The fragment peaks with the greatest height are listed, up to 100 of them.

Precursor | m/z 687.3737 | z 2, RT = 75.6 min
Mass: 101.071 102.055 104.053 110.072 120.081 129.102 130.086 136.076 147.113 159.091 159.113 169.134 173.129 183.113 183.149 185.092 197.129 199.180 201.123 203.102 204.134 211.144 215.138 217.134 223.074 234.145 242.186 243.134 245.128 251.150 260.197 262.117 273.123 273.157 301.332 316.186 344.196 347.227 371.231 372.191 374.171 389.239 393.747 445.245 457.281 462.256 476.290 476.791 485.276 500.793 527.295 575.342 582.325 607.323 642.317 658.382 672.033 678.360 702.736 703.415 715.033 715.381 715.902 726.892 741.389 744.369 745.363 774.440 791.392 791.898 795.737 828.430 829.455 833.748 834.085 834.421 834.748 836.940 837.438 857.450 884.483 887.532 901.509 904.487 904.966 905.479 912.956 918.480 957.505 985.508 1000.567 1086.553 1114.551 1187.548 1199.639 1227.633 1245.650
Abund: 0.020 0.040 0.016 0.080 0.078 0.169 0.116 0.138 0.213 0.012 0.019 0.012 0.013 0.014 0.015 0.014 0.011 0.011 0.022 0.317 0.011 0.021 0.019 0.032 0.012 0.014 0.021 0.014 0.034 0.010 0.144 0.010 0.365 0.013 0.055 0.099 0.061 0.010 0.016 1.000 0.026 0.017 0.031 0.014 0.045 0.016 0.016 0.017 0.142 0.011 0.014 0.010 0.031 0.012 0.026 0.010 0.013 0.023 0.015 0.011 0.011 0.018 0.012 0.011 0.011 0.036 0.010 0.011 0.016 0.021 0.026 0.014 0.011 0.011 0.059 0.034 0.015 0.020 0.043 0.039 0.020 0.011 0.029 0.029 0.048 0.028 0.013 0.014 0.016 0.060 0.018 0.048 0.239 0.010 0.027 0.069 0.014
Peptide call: (-17.03)-QVYVDRLQELK (prob. 0.99)
PTMs: cyclisation to pyroglutamate on the N-terminus | Molecular formula: C62H100N16O19 | Precursor mass error: -1.6 ppm | Backbone bonds with an ion: 9 of 10 | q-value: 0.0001 | Protein match: Heat shock 70 kDa protein 4L (Hspa4l, P48722) | Protein positions: 672-682 | Observed mass: 1372.733 Da | Order taken from the database: Q1-V2
Peak labels: 101.071: Q immonium; 102.055: E immonium; 129.102: y1-H2O; 130.086: y1-NH3; 136.076: Y immonium; 147.113: y1; 183.113: a2; 242.186: y2-H2O; 260.197: y2; 371.231: y3-H2O; 374.171: b3; 389.239: y3; 393.747: y6++; 500.793: y8++; 527.295: internal-RLQE; 582.325: y9++; 744.369: b6; 829.455: a7; 857.450: b7; 884.483: y7-NH3; 901.509: y7; 985.508: b8; 1086.553: a9; 1114.551: b9; 1199.639: a10; 1227.633: b10

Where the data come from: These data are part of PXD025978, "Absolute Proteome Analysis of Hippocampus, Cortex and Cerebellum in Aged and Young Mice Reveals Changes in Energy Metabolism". The sample originates from Mus musculus. Sample conditions: strain: C57BL/10J; extract: SDS lysate, MED FASP LysC and trypsin digest. Peptides were generated by digestion with trypsin. Run on Q Exactive HF, fragmented with HCD.